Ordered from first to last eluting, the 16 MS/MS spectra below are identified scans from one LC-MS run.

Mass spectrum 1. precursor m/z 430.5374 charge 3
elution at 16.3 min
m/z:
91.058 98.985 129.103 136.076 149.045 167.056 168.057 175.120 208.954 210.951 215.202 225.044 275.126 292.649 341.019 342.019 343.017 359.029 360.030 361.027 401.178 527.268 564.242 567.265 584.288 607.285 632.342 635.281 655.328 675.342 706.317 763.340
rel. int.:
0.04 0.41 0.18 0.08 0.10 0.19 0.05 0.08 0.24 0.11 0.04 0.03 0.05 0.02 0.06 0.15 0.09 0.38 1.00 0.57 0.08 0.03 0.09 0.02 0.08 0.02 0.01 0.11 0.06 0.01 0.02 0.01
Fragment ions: 175.120 = y_1 +R, 527.268 = y_4 +QSH, 584.288 = y_5 +G, 292.649 = y_5++, 655.328 = y_6 +A, 401.178 = b_3 +RED, 564.242 = b_4 +Y, 635.281 = b_5 +A, 706.317 = b_6 +A, 763.340 = b_7 +G, 567.265 = y_5-NH3, 607.285 = a_5, 136.076 = immonium Y
Best match: REDYAAGQSHR (0.99)
Formula: C52H80N20O19

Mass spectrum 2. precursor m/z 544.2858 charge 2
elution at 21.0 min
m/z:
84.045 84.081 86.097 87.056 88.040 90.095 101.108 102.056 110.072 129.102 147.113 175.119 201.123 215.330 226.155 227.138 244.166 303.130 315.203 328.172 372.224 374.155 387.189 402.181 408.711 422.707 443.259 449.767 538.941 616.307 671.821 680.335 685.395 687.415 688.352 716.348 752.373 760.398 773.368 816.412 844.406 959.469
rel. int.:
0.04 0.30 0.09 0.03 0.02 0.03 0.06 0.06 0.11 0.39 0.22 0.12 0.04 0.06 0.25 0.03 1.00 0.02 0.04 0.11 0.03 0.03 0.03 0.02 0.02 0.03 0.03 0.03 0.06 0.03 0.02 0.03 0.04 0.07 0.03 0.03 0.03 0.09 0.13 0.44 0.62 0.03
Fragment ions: 147.113 = y_1 +K, 244.166 = y_2 +P, 315.203 = y_3 +A, 372.224 = y_4 +G, 443.259 = y_5 +A, 760.398 = y_8 +PGY, 328.172 = b_3 +GNR, 716.348 = b_7, 773.368 = b_8 +G, 387.189 = b_8++, 844.406 = b_9 +A, 422.707 = b_9++, 129.102 = y_1-H2O, 226.155 = y_2-H2O, 227.138 = y_2-NH3, 688.352 = a_7, 816.412 = a_9, 84.081 = immonium K-NH3, 87.056 = immonium N, 101.108 = immonium K
Best match: GNRPGYAGAPK (0.99)
Formula: C47H74N16O14

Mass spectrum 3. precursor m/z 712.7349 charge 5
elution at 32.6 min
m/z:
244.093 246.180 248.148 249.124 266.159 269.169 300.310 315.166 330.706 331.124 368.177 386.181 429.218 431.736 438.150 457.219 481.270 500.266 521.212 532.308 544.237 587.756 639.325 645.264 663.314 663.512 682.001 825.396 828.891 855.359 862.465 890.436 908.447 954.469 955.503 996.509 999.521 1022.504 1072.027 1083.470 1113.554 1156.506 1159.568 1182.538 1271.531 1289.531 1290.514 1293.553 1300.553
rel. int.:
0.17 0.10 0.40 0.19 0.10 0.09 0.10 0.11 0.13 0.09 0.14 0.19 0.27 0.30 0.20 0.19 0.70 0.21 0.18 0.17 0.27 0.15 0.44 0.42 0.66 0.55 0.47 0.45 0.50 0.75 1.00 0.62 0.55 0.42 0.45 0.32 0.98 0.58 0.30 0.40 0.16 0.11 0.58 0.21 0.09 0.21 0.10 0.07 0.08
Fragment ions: 246.180 = y_2 +VK, 532.308 = y_5 +QSA, 330.706 = y_6++ +K, 862.465 = y_8 +SD, 431.736 = y_8++, 481.270 = y_9++ +V, 908.447 = y_16++, 1022.504 = y_18++ +EV, 682.001 = y_18+++, 1072.027 = y_19++ +V, 249.124 = b_2 +FT, 386.181 = b_3 +H, 457.219 = b_4 +A, 544.237 = b_9++, 587.756 = b_10++ +S, 1289.531 = b_11 +D, 645.264 = b_11++, 368.177 = b_3-H2O, 825.396 = b_7-H2O, 1156.506 = b_10-H2O, 1271.531 = b_11-H2O, 244.093 = DQ internal, 331.124 = SDQ internal
Best match: FTHAKEEEDSDQVEVPRDQENDVSDKQSAVK (0.90)
Formula: C147H231N43O60

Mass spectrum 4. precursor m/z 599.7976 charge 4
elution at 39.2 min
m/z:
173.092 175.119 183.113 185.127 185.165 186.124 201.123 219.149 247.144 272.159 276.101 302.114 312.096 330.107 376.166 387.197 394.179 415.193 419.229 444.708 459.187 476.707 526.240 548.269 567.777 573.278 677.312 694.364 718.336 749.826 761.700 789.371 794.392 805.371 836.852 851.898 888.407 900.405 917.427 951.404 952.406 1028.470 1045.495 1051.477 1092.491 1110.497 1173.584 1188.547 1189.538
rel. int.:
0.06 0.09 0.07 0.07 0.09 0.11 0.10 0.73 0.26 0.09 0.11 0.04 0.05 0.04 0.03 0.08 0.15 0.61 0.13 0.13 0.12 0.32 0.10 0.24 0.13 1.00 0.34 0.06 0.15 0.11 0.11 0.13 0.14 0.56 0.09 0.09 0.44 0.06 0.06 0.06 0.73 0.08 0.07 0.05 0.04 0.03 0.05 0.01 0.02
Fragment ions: 718.336 = y_6, 789.371 = y_7 +A, 917.427 = y_8 +Q, 1045.495 = y_9 +Q, 1173.584 = y_10 +K, 694.364 = y_12++ +TL, 761.700 = y_20+++, 1110.497 = b_10, 900.405 = y_8-NH3, 1028.470 = y_9-NH3, 1092.491 = b_10-H2O, 201.123 = a_2
Best match: LDGSHQELETLKQQAGQEQEK (0.90)
Formula: C99H162N30O39

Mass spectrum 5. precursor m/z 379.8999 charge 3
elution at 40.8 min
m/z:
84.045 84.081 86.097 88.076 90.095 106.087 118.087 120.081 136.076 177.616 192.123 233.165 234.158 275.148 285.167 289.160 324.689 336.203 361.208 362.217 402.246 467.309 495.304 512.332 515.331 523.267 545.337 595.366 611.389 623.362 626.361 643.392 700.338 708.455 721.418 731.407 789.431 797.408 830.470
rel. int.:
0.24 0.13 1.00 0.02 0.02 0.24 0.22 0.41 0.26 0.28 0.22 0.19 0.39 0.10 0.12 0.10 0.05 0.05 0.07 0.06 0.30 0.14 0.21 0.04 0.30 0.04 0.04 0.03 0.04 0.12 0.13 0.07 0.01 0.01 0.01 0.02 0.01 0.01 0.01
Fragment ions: 289.160 = y_2 +NR, 402.246 = y_3 +L, 515.331 = y_4 +I, 643.392 = y_5 +Q, 285.167 = b_3 +ARG, 495.304 = b_5 +PI, 623.362 = b_6 +Q, 626.361 = y_5-NH3, 467.309 = a_5, 595.366 = a_6, 84.045 = immonium Q-NH3, 86.097 = immonium L/I
Best match: ARGPIQILNR (0.99)
Formula: C49H88N18O13

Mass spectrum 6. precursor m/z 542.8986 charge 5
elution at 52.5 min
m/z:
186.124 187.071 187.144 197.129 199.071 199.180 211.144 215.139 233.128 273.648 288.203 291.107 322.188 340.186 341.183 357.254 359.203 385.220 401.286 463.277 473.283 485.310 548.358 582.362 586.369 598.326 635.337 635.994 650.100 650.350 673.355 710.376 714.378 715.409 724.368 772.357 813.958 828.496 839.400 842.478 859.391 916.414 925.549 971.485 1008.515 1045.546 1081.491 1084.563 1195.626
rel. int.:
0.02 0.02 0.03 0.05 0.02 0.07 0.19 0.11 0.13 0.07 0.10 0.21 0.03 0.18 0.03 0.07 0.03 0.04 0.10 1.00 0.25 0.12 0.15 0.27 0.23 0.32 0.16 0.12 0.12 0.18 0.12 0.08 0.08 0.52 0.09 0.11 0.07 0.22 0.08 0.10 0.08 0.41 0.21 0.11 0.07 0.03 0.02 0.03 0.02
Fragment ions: 485.310 = y_4, 582.362 = y_5 +P, 813.958 = y_14++, 385.220 = b_3 +IDR, 714.378 = b_6 +LTD, 971.485 = b_9 +EGA, 1084.563 = b_10 +I, 635.337 = b_17+++, 710.376 = b_19+++ +PQ
Best match: IDRLTDEGAIHVNDRVVPQPPLQK (0.90)
Formula: C118H196N36O37
Probably mixed in: SAPLEIGLQR/2 at m/z 542.31, with 473.283 = y_4, 586.369 = y_5, 715.409 = y_6, 828.496 = y_7, 925.549 = y_8

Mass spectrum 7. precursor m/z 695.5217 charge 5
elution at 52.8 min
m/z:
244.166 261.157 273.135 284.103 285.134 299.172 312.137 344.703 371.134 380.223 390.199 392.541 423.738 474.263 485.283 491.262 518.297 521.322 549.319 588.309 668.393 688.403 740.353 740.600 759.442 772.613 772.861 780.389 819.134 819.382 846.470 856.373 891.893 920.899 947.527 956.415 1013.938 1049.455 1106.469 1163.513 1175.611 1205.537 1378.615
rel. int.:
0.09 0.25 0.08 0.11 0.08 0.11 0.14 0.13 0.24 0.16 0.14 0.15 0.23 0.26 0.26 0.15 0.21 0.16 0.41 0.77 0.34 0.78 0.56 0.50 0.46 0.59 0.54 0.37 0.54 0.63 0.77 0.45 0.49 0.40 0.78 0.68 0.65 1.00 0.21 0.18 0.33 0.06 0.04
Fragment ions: 261.157 = y_3 +GGK, 390.199 = y_4 +E, 518.297 = y_5 +K, 688.403 = y_7 +GL, 344.703 = y_7++, 759.442 = y_8 +A, 380.223 = y_8++, 846.470 = y_9 +S, 423.738 = y_9++, 947.527 = y_10 +T, 474.263 = y_10++, 1175.611 = y_12 +PM, 588.309 = y_12++, 392.541 = y_12+++, 371.134 = b_3-NH3
Best match: SNWEDDEQDRQRVPGNWDAPMTSAGLKEGGK (0.90)
Formula: C145H221N45O53S

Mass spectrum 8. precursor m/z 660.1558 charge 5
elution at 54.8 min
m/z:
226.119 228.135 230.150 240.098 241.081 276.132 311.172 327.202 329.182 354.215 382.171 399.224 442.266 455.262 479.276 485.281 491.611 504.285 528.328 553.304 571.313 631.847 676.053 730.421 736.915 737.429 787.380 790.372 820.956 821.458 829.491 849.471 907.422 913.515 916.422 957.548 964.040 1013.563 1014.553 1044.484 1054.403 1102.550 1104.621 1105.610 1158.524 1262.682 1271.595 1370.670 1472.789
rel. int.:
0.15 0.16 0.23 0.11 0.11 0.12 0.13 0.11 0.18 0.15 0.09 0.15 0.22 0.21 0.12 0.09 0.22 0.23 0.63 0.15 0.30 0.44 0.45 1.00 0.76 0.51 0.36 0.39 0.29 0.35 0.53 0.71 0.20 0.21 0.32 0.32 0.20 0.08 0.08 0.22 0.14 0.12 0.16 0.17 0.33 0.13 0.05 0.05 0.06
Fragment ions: 528.328 = y_4, 730.421 = y_6 +TT, 829.491 = y_7 +V, 957.548 = y_8 +Q, 479.276 = y_8++, 1104.621 = y_9 +F, 1262.682 = y_11 +GT, 631.847 = y_11++, 736.915 = y_13++ +PL, 491.611 = y_13+++, 820.956 = y_15++ +PA, 849.471 = y_16++ +G, 913.515 = y_17++ +K, 964.040 = y_18++ +T, 1013.563 = y_19++ +V, 676.053 = y_19+++, 329.182 = b_3 +AKE, 442.266 = b_4 +I, 571.313 = b_5 +E, 787.380 = b_7 +SE, 916.422 = b_8 +E, 1044.484 = b_9 +Q, 1158.524 = b_10 +N, 1271.595 = b_11 +L, 1370.670 = b_12 +V, 311.172 = b_3-H2O, 553.304 = b_5-H2O, 226.119 = PQ internal, 228.135 = NL internal, 230.150 = TK internal, 276.132 = FQ internal, 327.202 = NLV internal, 354.215 = KGPA internal, 399.224 = VTTP internal, 455.262 = QNLV internal, 821.458 = y_15++ isotope
Best match: AKEIESEEQNLVTKGPAPLGTFQVTTPQRK (0.99)
Formula: C144H238N40O48

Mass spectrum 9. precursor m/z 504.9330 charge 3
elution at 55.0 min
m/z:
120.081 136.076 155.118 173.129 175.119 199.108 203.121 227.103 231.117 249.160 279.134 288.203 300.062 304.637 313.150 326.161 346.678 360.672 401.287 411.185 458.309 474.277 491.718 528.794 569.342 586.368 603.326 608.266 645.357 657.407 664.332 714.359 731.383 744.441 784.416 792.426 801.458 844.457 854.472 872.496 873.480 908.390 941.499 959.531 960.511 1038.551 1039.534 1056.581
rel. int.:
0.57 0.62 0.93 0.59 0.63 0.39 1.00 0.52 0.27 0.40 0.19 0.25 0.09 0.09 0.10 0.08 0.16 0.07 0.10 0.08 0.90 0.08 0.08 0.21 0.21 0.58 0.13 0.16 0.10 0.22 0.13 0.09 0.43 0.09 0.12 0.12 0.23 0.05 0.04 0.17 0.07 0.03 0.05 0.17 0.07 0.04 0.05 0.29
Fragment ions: 175.119 = y_1 +R, 288.203 = y_2 +L, 401.287 = y_3 +L, 458.309 = y_4 +G, 586.368 = y_5 +Q, 657.407 = y_6 +A, 744.441 = y_7 +S, 801.458 = y_8 +G, 872.496 = y_9 +A, 959.531 = y_10 +S, 1056.581 = y_11 +P, 528.794 = y_11++, 231.117 = b_2 +VM, 569.342 = y_5-NH3, 203.121 = a_2, 199.108 = PE-CO internal, 227.103 = PE internal, 313.150 = PSAG internal, 411.185 = PEPS internal
Best match: VMPEPSAGSAQGLLR (0.99)
Formula: C64H109N19O21S

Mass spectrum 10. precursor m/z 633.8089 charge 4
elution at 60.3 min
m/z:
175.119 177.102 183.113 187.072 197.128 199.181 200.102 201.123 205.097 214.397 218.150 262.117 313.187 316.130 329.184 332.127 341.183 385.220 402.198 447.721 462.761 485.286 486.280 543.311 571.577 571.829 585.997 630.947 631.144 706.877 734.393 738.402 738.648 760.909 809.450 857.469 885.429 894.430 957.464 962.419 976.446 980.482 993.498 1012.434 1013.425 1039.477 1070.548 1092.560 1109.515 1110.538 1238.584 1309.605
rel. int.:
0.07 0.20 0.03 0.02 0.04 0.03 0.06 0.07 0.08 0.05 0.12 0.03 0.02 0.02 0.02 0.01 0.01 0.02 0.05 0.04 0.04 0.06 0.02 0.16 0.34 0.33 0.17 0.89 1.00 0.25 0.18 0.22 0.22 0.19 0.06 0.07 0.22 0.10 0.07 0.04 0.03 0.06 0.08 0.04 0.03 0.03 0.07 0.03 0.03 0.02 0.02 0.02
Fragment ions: 402.198 = y_5, 980.482 = y_10, 1109.515 = y_11 +E, 1238.584 = y_12 +E, 1309.605 = y_13 +A, 894.430 = b_8, 447.721 = b_8++, 993.498 = b_9 +V, 1092.560 = b_10 +V
Best match: LQGHTLEDVVMAEEGDIHRPGSAA (0.90)
Formula: C106H170N32O38S

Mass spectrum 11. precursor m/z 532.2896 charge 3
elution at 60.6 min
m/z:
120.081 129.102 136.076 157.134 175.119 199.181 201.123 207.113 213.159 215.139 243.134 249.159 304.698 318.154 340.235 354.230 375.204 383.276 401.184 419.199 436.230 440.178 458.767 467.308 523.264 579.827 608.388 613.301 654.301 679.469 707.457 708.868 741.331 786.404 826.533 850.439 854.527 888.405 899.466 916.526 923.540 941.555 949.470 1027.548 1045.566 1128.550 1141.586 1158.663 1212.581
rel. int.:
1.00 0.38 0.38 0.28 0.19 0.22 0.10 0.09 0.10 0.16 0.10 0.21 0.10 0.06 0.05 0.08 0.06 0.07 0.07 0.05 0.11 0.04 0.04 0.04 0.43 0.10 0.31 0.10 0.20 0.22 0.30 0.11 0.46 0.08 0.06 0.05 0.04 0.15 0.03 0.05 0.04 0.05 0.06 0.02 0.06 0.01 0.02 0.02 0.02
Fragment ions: 175.119 = y_1 +R, 436.230 = y_3 +FN, 523.264 = y_4 +S, 654.301 = y_5 +M, 741.331 = y_6 +S, 888.405 = y_7 +F, 1212.581 = y_10 +PQV, 383.276 = b_3 +ILR, 608.388 = b_5 +PQ, 304.698 = b_5++, 707.457 = b_6 +V, 354.230 = b_6++, 854.527 = b_7 +F, 941.555 = b_8 +S, 419.199 = y_3-NH3, 923.540 = b_8-H2O, 199.181 = a_2, 826.533 = a_7, 375.204 = QVF internal, 120.081 = immonium F
Best match: ILRPQVFSMSFNR (0.99)
Formula: C72H115N21O18S

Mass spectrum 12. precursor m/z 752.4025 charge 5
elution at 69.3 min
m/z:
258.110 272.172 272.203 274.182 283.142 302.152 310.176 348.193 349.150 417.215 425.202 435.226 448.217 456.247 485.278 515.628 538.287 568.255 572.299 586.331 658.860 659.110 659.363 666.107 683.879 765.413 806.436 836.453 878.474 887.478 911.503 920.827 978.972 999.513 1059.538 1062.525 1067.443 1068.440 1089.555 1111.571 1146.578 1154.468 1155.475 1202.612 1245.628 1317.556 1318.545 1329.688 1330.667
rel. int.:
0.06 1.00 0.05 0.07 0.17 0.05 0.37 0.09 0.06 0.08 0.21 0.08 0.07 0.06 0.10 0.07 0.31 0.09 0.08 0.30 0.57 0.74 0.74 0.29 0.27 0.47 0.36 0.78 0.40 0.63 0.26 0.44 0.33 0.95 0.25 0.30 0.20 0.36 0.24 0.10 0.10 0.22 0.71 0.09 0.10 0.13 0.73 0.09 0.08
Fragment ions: 310.176 = y_2 +YK, 425.202 = y_3 +D, 538.287 = y_4 +L, 765.413 = y_6 +NI, 836.453 = y_7 +A, 999.513 = y_8 +Y, 448.217 = b_4, 1089.555 = b_10, 887.478 = b_24+++, 349.150 = YAN internal, 456.247 = NILD internal
Best match: FGKDNVILSDIRKPPAHVFHSGPFVYANILDYK (0.90)
Formula: C177H265N45O46

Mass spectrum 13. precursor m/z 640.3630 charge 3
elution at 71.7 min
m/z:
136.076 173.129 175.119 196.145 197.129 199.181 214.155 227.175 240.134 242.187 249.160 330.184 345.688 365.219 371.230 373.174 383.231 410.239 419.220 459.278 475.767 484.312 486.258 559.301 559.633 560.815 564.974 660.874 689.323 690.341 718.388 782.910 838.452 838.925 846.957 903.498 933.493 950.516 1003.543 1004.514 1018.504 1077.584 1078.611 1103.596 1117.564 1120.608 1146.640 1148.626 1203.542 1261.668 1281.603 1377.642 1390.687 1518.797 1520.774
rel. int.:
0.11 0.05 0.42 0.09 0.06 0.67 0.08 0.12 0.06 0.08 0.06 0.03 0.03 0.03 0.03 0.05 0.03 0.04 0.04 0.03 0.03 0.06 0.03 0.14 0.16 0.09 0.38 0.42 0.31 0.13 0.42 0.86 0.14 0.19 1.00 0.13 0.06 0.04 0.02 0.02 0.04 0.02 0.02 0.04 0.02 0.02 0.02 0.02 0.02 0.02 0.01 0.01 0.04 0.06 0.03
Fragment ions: 175.119 = y_1 +R, 345.688 = y_5++, 419.220 = y_6++ +F, 950.516 = y_7 +L, 475.767 = y_7++, 560.815 = y_9++ +GI, 660.874 = y_11++ +SL, 718.388 = y_12++ +D, 782.910 = y_13++ +E, 846.957 = y_14++ +K, 564.974 = y_14+++, 903.498 = y_15++ +I, 227.175 = b_2 +II, 484.312 = b_4 +KE, 933.493 = y_7-NH3, 1103.596 = y_9-NH3, 199.181 = a_2, 242.187 = IK internal, 371.230 = IKE internal, 373.174 = KED internal, 486.258 = IKED internal
Best match: IIKEDSLGILFPFRDR (0.99)
Formula: C89H143N23O24

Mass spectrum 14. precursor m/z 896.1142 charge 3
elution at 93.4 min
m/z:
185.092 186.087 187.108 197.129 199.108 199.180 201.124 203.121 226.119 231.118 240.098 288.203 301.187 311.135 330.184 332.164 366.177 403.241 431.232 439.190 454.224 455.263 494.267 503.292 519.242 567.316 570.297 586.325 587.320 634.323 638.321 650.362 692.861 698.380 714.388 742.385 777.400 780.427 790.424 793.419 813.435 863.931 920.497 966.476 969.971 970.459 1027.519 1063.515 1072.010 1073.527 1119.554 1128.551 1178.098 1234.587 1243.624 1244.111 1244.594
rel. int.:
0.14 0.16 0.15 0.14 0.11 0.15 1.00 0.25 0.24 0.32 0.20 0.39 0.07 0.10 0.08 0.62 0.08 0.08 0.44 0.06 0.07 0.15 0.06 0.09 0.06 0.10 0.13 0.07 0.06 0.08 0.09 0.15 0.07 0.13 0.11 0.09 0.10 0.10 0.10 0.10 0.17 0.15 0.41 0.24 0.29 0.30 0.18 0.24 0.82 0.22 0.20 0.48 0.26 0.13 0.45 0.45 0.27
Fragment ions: 455.263 = y_4, 570.297 = y_5 +D, 698.380 = y_6 +K, 1072.010 = y_18++, 1128.551 = y_19++ +I, 1178.098 = y_20++ +V, 1243.624 = y_21++ +M, 201.124 = b_2 +TV, 332.164 = b_3 +M, 431.232 = b_4 +V, 1027.519 = b_9, 187.108 = y_2-H2O, 1063.515 = y_18-NH3++, 1119.554 = y_19-H2O++, 1234.587 = y_21-H2O++, 403.241 = a_4, 203.121 = VM-CO internal, 231.118 = VM internal, 330.184 = VMV internal, 366.177 = DHL internal
Best match: TVMVIPDDRMNEIMETLKDHLSV (0.90)
Formula: C114H192N30O38S3

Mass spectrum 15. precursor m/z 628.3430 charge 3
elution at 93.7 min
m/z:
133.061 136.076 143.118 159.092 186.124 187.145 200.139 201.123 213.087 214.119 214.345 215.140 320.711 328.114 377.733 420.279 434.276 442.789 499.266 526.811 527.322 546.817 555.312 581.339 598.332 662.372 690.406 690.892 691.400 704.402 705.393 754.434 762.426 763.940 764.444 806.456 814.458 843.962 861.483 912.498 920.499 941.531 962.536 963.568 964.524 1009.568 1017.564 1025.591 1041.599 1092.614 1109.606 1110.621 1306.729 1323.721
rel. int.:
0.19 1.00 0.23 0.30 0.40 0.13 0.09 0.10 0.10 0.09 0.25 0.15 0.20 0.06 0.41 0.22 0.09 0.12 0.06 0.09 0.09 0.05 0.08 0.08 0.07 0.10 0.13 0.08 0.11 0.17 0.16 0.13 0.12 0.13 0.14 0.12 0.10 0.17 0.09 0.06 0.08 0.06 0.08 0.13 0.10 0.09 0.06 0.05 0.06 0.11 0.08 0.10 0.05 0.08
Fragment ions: 214.119 = b_2 +NV, 962.536 = b_9, 1109.606 = b_10 +F, 555.312 = b_10++, 1323.721 = b_12 +LT, 662.372 = b_12++, 1306.729 = b_12-NH3, 186.124 = a_2, 159.092 = immonium W
Best match: NVPVRDIPAFLTWAQVG (0.90)
Formula: C88H135N23O23

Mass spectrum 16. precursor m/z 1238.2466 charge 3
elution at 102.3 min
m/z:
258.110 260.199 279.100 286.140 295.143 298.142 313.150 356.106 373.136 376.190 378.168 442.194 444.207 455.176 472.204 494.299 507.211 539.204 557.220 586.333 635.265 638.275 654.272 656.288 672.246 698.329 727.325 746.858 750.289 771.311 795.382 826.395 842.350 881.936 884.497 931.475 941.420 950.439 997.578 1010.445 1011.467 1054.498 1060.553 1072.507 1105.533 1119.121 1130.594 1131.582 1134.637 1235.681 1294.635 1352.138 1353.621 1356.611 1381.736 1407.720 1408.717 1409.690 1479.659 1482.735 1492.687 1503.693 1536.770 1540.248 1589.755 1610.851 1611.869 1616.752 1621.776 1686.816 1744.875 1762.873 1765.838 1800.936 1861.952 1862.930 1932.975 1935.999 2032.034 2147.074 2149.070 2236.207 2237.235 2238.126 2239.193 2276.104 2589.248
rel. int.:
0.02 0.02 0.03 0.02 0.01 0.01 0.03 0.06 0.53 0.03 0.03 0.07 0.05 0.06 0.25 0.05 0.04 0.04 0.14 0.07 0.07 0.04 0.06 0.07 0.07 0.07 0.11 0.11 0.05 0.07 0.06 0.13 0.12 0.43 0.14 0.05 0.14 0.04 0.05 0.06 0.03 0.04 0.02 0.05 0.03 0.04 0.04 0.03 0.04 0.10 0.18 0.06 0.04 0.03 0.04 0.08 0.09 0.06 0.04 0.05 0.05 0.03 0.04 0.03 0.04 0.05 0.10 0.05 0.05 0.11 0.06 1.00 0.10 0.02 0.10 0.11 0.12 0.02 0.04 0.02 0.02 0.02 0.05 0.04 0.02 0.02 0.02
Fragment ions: 260.199 = y_2 +LK, 494.299 = y_4 +SF, 884.497 = y_8, 997.578 = y_9 +I, 1134.637 = y_10 +H, 1235.681 = y_11 +T, 1407.720 = y_13 +GD, 1536.770 = y_14 +E, 1762.873 = y_16 +PE, 881.936 = y_16++, 1861.952 = y_17 +V, 931.475 = y_17++, 1932.975 = y_18 +A, 2032.034 = y_19 +V, 2147.074 = y_20 +D, 2276.104 = y_21 +E, 1294.635 = y_24++ +PNT, 1352.138 = y_25++ +D, 373.136 = b_3 +DQE, 472.204 = b_4 +V, 635.265 = b_5 +Y, 750.289 = b_6 +D, 1010.445 = b_8 +FI, 1744.875 = y_16-H2O, 356.106 = b_3-NH3, 455.176 = b_4-NH3, 444.207 = a_4, 258.110 = QE internal, 279.100 = YD internal, 286.140 = DVA internal, 295.143 = PNT-H2O internal, 313.150 = PNT internal, 376.190 = DFI internal, 378.168 = VYD internal, 442.194 = PNTE internal, 507.211 = EVYD internal, 557.220 = PNTED internal, 656.288 = PNTEDV internal, 1408.717 = y_13 isotope
Best match: DQEVYDFIDPNTEDVAVPEEGDTHIGSFVSFLK (0.99)
Formula: C166H242N38O59

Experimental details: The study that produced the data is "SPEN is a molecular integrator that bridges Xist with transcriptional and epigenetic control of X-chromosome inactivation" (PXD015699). The sample was obtained from Mus musculus. Sample details: material: nuclear extract; extract: GFP-trap immunoprecipitate. The enzyme used for digestion was trypsin. The mass spectrometer used was Q Exactive HF-X, with HCD as the fragmentation method.